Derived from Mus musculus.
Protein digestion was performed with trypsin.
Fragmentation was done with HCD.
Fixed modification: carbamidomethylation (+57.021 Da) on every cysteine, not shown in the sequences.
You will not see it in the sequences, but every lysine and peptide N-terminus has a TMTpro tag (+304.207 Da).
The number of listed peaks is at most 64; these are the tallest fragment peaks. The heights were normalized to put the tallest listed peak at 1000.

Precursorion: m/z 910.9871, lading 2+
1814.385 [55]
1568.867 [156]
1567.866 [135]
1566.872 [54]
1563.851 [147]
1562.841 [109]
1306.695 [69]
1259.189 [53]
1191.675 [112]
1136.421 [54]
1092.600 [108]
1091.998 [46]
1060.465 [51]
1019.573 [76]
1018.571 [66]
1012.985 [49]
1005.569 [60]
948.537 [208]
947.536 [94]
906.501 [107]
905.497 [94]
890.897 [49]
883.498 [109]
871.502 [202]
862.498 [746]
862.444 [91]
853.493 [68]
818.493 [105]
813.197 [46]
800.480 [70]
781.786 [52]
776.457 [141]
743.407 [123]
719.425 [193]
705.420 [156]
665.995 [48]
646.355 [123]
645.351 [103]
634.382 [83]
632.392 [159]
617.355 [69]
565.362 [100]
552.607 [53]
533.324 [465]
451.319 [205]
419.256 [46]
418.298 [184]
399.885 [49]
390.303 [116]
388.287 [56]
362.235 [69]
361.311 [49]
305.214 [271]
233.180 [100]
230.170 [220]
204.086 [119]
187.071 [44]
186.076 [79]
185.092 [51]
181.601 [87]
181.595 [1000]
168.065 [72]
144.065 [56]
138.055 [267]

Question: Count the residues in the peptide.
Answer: Peptide length = 12 residues.

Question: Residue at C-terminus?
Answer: Lysine, K.

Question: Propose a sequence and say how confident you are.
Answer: IDVSVEAAS(+79.97)GGK [confident]

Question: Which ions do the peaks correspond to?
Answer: 451.319 y_1 | 565.362 y_3 | 418.298 b_1 | 533.324 b_2 | 632.392 b_3 | 719.425 b_4 | 818.493 b_5 | 947.536 b_6 | 1018.571 b_7 | 634.382 y_4-H3PO4 | 705.420 y_5-H3PO4 | 776.457 y_6-H3PO4 | 905.497 y_7-H3PO4 | 800.480 b_5-H2O | 390.303 a_1 | 305.214 intact tag | 906.501 y_7-H3PO4 isotope | 1019.573 b_7 isotope

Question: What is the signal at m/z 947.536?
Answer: m/z: 947.536 | Ion: b_6 | Description: the first 6 residues (IDVSVE), charge 1+

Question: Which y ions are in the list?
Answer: y1 and y3.